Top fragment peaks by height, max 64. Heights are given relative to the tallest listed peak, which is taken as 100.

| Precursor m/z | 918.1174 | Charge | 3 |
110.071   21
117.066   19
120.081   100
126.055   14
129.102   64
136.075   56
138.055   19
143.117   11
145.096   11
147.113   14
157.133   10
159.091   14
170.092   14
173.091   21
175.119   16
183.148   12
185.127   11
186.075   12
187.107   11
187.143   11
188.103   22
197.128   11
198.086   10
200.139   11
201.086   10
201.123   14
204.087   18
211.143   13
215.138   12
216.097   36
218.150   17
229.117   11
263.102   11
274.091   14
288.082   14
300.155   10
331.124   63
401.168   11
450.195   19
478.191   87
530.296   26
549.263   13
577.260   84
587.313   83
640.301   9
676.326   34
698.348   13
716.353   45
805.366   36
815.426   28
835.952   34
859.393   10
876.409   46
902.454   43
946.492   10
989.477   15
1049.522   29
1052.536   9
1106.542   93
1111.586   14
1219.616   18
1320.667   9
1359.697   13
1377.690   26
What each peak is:
* 117.066 = a1
* 120.081 = imm(F)
* 129.102 = y1-H2O
* 147.113 = y1
* 157.133 = internal AI-CO
* 173.091 = internal EA-CO
* 185.127 = internal AI
* 187.107 = internal SV
* 187.143 = internal TL-CO
* 188.103 = a2
* 197.128 = internal TL-H2O
* 198.086 = b2-H2O
* 200.139 = y2-H2O
* 201.086 = internal EA
* 201.123 = y2-NH3
* 215.138 = internal TL
* 216.097 = b2
* 218.150 = y2
* 229.117 = internal VE
* 263.102 = internal DF
* 288.082 = internal GDD
* 300.155 = internal VEA
* 331.124 = b3
* 401.168 = internal IGDD
* 450.195 = a4
* 478.191 = b4
* 530.296 = y5
* 549.263 = a5
* 577.260 = b5
* 587.313 = y6
* 676.326 = b6
* 698.348 = y7-H2O
* 716.353 = y7
* 805.366 = b7
* 815.426 = y8
* 876.409 = b8
* 902.454 = y9
* 989.477 = b9
* 1049.522 = y10
* 1106.542 = y11
* 1219.616 = y12
* 1320.667 = y13
* 1359.697 = y14-H2O
* 1377.690 = y14
Rank 1: (cam)-SADFVVEAIGDDVGTLGFSVEGPSQAK (more likely than not, 75%)

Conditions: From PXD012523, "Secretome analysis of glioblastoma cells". The analysed material came from Homo sapiens. Protein digestion was performed with trypsin. Measured on Q Exactive (HCD).